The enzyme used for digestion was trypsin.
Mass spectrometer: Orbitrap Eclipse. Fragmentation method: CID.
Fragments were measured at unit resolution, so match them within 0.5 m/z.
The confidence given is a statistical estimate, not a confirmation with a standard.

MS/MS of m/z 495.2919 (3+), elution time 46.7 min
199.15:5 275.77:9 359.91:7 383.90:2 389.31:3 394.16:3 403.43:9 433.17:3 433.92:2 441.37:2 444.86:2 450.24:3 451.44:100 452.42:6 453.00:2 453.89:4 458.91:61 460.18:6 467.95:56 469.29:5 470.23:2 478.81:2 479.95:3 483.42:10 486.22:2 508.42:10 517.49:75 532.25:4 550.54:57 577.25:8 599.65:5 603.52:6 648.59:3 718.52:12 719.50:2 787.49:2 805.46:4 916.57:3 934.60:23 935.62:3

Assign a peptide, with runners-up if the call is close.
(tmtpro)-QVADSEVK(tmtpro)
ID confidence: 99%

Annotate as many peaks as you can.
451.44 -> y_1, 550.54 -> y_2, 275.77 -> y_2++, 383.90 -> y_4++, 441.37 -> y_5++, 603.52 -> b_3, 718.52 -> b_4, 359.91 -> b_4++, 805.46 -> b_5, 403.43 -> b_5++, 934.60 -> b_6, 467.95 -> b_6++, 517.49 -> b_7++, 787.49 -> b_5-H2O, 916.57 -> b_6-H2O, 458.91 -> b_6-H2O++, 508.42 -> b_7-H2O++, 452.42 -> y_1 M+1, 719.50 -> b_4 M+1

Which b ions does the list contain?
b3, b4, b5, b6 and b7.

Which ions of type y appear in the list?
y1, y2, y4 and y5.